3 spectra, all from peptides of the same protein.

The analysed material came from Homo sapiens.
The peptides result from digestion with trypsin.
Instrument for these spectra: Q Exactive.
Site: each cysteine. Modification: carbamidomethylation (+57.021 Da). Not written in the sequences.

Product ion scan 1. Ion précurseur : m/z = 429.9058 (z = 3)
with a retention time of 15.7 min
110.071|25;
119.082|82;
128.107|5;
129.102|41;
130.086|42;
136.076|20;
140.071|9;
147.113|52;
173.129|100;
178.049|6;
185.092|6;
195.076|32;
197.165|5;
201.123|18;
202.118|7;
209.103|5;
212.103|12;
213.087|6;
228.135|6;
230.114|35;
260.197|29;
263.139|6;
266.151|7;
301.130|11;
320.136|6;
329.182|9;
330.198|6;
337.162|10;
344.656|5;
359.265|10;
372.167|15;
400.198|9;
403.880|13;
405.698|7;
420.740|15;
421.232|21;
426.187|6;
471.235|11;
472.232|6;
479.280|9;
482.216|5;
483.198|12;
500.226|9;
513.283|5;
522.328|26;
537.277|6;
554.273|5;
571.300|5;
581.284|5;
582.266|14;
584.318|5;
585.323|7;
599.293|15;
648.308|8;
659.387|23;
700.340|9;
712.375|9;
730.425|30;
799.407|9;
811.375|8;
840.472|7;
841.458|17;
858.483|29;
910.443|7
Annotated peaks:
110.071: imm. H
129.102: y1-H2O
130.086: y1-NH3
136.076: imm. Y
147.113: y1
173.129: internal TV-CO
201.123: internal TV
202.118: a2
209.103: internal AH
212.103: b2-H2O
213.087: b2-NH3
228.135: internal VQ
230.114: b2
260.197: y2
263.139: internal YV
301.130: internal HY
329.182: internal QTV
330.198: y5^2+
337.162: internal QAH
359.265: y3
372.167: internal AHY
400.198: internal HYV
421.232: y7-NH3^2+
471.235: internal AHYV
479.280: y8^2+
500.226: internal QAHY
513.283: internal HYVL
522.328: y4
571.300: b10^2+
585.323: y10-NH3^2+
659.387: y5
730.425: y6
841.458: y7-NH3
858.483: y7
Sequence: TQTVQAHYVLK (secure)

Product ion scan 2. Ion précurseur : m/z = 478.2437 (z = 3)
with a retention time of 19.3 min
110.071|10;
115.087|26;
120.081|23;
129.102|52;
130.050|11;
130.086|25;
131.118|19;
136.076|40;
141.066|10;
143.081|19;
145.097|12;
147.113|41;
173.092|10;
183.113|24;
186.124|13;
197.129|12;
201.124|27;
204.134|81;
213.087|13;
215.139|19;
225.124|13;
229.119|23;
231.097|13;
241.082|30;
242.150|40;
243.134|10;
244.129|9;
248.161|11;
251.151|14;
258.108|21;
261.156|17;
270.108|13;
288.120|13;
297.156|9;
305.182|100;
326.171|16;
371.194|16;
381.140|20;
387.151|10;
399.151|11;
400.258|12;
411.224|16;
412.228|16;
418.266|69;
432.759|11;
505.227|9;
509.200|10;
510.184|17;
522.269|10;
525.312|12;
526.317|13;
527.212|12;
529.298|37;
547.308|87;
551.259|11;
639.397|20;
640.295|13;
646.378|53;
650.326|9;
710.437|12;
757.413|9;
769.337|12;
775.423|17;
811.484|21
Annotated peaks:
129.102: y1-H2O
130.086: y1-NH3
147.113: y1
186.124: y2-H2O
197.129: internal LT-H2O
201.124: y4-NH3^2+
204.134: y2
213.087: internal TE-H2O
215.139: internal LT
225.124: b2-NH3
229.119: internal EV
231.097: internal TE
242.150: b2
243.134: internal EL
258.108: internal QE
270.108: internal EGT-H2O
288.120: internal EGT
305.182: y3
371.194: b3
387.151: internal QEE
400.258: y4-H2O
418.266: y4
529.298: y5-H2O
547.308: y5
640.295: b6-H2O
646.378: y6
757.413: y7-H2O
769.337: b7-H2O
775.423: y7
Sequence: IQEEGTEVELTGK (secure)

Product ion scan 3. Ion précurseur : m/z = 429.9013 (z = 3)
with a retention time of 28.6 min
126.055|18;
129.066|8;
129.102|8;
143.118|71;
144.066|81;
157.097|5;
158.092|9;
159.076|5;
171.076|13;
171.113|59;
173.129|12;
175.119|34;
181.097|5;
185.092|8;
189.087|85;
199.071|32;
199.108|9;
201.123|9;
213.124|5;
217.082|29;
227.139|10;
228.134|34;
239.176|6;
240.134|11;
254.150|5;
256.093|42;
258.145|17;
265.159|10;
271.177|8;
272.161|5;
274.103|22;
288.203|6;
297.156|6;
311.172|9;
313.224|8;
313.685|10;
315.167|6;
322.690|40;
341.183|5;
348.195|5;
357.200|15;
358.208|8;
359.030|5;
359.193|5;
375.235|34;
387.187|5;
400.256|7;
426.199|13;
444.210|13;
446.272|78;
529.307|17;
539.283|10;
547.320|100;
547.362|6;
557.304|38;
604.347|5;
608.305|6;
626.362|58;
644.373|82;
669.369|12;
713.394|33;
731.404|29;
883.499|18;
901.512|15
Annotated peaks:
143.118: internal GL-CO
157.097: internal SP-CO
158.092: y1-NH3
159.076: internal TG
171.113: internal GL
173.129: internal LS-CO
175.119: y1
181.097: internal PT-H2O
185.092: internal SP
189.087: a2
199.071: b2-H2O
199.108: internal PT
201.123: internal LS
217.082: b2
228.134: internal GLG
240.134: internal GLS-H2O
254.150: internal TGL-H2O
256.093: b3-H2O
258.145: internal GLS
265.159: y5-H2O^2+
271.177: y2-NH3
272.161: internal TGL
274.103: b3
288.203: y2
313.685: y6-H2O^2+
322.690: y6^2+
357.200: y7-H2O^2+
358.208: y3-NH3
359.193: a4
375.235: y3
387.187: b4
426.199: b5-H2O
444.210: b5
446.272: y4
529.307: y5-H2O
539.283: b6-H2O
547.320: y5
626.362: y6-H2O
644.373: y6
713.394: y7-H2O
731.404: y7
883.499: y9-H2O
901.512: y9
Sequence: DTGLGLSPTASLR (secure)

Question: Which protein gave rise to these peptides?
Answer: Alpha-2-macroglobulin (A2M, Q7SIH1, Bos taurus).